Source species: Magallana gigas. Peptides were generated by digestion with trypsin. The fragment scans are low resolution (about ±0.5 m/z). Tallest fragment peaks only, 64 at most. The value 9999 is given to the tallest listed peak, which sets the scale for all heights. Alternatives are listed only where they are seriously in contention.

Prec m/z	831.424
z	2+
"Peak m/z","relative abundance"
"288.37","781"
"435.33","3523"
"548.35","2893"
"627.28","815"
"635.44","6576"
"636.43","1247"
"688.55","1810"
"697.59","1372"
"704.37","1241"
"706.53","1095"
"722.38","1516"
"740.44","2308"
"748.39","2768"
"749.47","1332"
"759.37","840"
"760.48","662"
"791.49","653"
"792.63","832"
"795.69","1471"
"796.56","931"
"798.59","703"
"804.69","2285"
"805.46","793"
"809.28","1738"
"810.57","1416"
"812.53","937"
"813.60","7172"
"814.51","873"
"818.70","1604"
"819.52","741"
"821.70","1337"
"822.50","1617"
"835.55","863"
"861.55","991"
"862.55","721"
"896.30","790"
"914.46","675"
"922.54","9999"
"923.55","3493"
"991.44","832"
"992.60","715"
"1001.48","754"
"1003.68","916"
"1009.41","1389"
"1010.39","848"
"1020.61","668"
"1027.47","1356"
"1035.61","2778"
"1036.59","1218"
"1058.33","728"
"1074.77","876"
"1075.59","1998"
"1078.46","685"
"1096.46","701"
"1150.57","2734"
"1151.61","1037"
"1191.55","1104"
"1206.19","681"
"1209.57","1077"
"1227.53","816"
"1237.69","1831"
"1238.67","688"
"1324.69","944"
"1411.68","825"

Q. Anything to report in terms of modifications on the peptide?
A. No modification to report.

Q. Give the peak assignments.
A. y_2 +LR 288.37; y_3 +F 435.33; y_4 +I 548.35; y_5 +S 635.44; y_6 +L 748.39; y_7 +S 835.55; y_8 +S 922.54; y_9 +L 1035.61; y_10 +D 1150.57; y_11 +S 1237.69; y_12 +S 1324.69; y_13 +S 1411.68; y_13++ 706.53; b_6 627.28; b_7 +L 740.44; b_9 +SS 914.46; b_10 +L 1027.47; b_12 +SI 1227.53; b_7-H2O 722.38; b_8-H2O 809.28; b_9-H2O 896.30; b_10-H2O 1009.41; b_11-H2O 1096.46; b_12-H2O 1209.57; parent-H2O++ 822.50; y_5 13C 636.43; y_6 13C 749.47; y_8 13C 923.55; b_10-H2O 13C 1010.39; y_9 13C 1036.59; y_10 13C 1151.61; y_11 13C 1238.67

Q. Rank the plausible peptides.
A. YSSSSDLSSLSIFLR
Confidence in the match: near certain, 99%